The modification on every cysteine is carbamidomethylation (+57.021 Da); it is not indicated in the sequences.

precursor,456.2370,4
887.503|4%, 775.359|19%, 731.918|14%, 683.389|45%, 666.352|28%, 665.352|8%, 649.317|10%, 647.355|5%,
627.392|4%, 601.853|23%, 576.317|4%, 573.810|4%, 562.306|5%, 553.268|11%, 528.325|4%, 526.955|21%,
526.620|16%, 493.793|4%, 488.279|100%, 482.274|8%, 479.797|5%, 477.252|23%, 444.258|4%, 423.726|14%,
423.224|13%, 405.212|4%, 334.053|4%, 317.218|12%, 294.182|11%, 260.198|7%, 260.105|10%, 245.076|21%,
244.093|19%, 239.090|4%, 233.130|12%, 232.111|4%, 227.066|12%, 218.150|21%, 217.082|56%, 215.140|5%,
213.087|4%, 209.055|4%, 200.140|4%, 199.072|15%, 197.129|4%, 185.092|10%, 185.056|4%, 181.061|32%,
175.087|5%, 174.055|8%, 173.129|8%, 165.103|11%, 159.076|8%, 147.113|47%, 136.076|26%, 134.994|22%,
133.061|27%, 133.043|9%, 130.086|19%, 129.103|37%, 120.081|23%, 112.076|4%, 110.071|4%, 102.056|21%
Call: DEDPYVRKTAAVCVAK
Posterior probability: 0.99
Modified residues: only the fixed ones | Formula: C78H128N22O26S | Calculated monoisotopic mass: 1820.9091 Da | Explained intensity: 59% | Bonds covered: 10 of 15 | Observed mass: 1820.919 Da
Peak identities:
- imm(E), 102.056
- y1-H2O+, 129.103
- y1-NH3+, 130.086
- imm(C(cam)), 133.043
- imm(Y), 136.076
- y1+, 147.113
- int(DP-CO), 185.092
- y2-H2O+, 200.140
- int(DP), 213.087
- a2+, 217.082
- y2+, 218.150
- b2-H2O+, 227.066
- int(VC-CO), 232.111
- b2+, 245.076
- int(VC), 260.105
- y3+, 317.218
- y4+, 477.252
- y13+++, 488.279
- y14+++, 526.620
- y14+++ iso1, 526.955
- y5+, 576.317
- y11++, 601.853
- y6+, 647.355
- y12++, 683.389
- y13++, 731.918

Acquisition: Taxon: Homo sapiens. Protease for the digest: trypsin. Fragmentation was carried out by HCD.